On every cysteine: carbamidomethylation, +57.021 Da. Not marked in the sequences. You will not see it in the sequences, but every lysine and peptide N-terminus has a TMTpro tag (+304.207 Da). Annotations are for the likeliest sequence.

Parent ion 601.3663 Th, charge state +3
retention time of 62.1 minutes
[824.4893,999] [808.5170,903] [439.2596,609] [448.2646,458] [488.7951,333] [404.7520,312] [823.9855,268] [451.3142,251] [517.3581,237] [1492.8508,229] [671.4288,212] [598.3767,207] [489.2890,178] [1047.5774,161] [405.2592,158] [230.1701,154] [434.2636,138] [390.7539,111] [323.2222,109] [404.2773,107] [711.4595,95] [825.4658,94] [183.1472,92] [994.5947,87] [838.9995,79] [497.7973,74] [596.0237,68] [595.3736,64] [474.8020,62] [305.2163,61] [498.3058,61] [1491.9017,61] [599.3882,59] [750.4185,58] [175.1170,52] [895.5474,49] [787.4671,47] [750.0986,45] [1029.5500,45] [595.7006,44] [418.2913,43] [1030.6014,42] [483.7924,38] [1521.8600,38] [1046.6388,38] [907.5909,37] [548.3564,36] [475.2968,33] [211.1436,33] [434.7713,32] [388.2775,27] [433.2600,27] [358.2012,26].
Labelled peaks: y1+ +K 451.3142 | y2+ +F 598.3767 | y3+ +L 711.4595 | y4+ +P 808.5170 | y5+ +V 907.5909 | b1+ +V 404.2773 | b2+ +L 517.3581 | b4+ +PG 671.4288 | b5++ +H 404.7520 | b6+ +S 895.5474 | b6++ 448.2646 | b7+ +V 994.5947 | b7++ 497.7973 | y6-NH3++ 489.2890 | b6-H2O++ 439.2596 | b7-H2O++ 488.7951 | precursor-H2O+++ 595.3736 | precursor-NH3+++ 595.7006 | internal-LP-CO 183.1472 | internal-LP 211.1436
Top hit: VLPGHSVPLFK [90%]
PTMs: only the fixed ones; Formula: C74[13C]14H142N16[15N]4O19; Precursor error: -18.9 ppm; Taxon: Homo sapiens; Precursor neutral mass: 1801.077 Da; Order taken from the database: P3-G4

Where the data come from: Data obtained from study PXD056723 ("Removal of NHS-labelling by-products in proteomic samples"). Species listed for the study: Homo sapiens and Bos taurus. The study develops a post-labelling treatment to reverse over-labelling of serine, threonine and tyrosine residues by NHS-ester isobaric (TMT) reagents, aiming to improve identification and quantitation. A BSA/casein digest was treated with methanol, ammonium hydroxide, hydroxylamine or methylamine, and TMTpro-labelled Expi293 human cell peptides were quenched with Tris, hydroxylamine or methylamine, then pooled and phospho-enriched to test compatibility with phosphopeptides. The protease used was trypsin. Setup: Orbitrap Ascend, HCD.